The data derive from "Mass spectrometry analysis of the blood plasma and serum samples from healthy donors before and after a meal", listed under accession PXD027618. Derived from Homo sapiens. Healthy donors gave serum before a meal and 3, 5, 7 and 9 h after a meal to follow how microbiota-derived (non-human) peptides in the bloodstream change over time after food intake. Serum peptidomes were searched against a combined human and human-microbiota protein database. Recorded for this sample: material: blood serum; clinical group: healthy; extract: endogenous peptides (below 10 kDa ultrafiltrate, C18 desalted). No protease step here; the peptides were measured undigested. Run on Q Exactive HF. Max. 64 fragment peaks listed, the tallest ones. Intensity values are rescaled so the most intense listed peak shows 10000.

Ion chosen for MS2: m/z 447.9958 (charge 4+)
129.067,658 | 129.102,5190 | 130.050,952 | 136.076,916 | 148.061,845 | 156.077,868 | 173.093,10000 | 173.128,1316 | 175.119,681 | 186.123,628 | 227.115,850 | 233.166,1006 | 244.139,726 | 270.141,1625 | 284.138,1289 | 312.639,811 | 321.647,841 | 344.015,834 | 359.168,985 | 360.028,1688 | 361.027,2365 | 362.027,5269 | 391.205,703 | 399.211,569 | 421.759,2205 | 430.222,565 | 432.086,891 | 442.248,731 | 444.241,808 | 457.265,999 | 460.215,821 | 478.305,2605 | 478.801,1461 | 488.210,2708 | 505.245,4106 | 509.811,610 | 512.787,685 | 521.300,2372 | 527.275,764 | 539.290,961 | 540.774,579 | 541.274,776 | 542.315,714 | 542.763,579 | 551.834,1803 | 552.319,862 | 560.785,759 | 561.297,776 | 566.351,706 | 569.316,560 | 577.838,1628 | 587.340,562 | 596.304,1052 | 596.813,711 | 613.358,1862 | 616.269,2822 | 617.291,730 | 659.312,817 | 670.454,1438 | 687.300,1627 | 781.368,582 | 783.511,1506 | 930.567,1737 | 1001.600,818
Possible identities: {"SRDEQAFLGKDKKIPG": 0.99}
Mass error: +0.6 ppm; Bonds covered: 8 of 15; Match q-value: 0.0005; Organism: Homo sapiens; Order taken from the database: S1-R2, G9-I14, P15-G16
Fragment assignments:
| m/z | ion |
|---|---|
| 173.093 | y2 |
| 421.759 | y8²⁺ |
| 478.305 | y9²⁺ |
| 551.834 | y10²⁺ |
| 244.139 | b2 |
| 359.168 | b3 |
| 488.210 | b4 |
| 616.269 | b5 |
| 687.300 | b6 |
| 227.115 | b2-NH3 |
| 460.215 | a4 |
| 659.312 | a6 |